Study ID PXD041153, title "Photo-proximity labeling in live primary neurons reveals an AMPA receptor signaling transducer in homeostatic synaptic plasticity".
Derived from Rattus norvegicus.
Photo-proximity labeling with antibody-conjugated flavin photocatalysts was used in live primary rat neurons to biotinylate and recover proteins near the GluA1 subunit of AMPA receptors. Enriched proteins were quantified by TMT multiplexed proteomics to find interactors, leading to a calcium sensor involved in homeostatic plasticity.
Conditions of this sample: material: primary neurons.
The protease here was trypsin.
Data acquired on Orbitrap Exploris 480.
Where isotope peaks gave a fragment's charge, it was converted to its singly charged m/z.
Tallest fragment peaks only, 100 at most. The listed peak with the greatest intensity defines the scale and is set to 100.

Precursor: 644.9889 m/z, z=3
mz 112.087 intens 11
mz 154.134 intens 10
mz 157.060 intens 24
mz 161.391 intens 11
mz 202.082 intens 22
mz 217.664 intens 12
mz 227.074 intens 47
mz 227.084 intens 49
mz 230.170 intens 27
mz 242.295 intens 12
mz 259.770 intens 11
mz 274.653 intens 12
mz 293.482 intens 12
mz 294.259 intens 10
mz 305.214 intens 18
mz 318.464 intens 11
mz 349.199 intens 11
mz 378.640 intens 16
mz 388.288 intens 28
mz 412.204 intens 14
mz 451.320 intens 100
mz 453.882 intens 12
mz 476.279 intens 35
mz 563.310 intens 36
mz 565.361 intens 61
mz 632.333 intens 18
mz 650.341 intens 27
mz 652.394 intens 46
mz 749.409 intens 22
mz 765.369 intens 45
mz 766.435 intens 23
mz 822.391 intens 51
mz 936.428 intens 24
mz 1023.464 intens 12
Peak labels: 451.320 -> y1, 565.361 -> y2, 652.394 -> y3, 766.435 -> y4, 476.279 -> b2, 563.310 -> b3, 650.341 -> b4, 765.369 -> b5, 822.391 -> b6, 936.428 -> b7, 1023.464 -> b8, 749.409 -> y4-NH3, 632.333 -> b4-H2O, 202.082 -> internal NS, 305.214 -> tag ion
Candidate: (tmtpro)-GNSSN(deam)GNSGSNSNK(tmtpro) - 99%
Modified residues: a TMTpro tag on the N-terminus, deamidation on N5 and a TMTpro tag on K14
Chemical formula: C63[13C]14H127N21[15N]4O32
Precursor mass error: +1.0 ppm
Protein: THO complex subunit 2 (Thoc2, A0A0G2K8V3)
Residues: 1251-1264
Organism: Rattus norvegicus
Observed mass: 1931.945 Da